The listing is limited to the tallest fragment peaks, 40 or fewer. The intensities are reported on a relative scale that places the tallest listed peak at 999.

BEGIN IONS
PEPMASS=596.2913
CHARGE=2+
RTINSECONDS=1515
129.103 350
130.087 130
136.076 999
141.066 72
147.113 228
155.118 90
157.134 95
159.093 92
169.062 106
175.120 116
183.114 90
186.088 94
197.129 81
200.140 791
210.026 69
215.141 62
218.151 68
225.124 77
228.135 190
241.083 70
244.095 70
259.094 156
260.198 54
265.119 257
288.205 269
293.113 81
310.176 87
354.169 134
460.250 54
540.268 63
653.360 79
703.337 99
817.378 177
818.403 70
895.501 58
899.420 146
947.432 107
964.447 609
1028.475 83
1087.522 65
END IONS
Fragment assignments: y1 (175.120) | a2 (200.140) | b2 (228.135) | y2 (288.205) | y4 (460.250) | y6 (703.337) | y7 (817.378) | y8-NH3 (947.432) | y8 (964.447)
Top hit: NIFNNEGDLR (0.99)
Modified residues: none
Formula: C50H78N16O18
Share of listed intensity explained: 37%
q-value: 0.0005
Observed mass: 1190.568 Da
Order taken from the database: N1-I2, N5-E6, G7-D8

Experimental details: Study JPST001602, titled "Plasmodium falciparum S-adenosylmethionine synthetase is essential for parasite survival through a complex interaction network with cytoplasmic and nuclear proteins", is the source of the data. The protein sample was treated with trypsin for digestion. MS2 fragmentation method: HCD.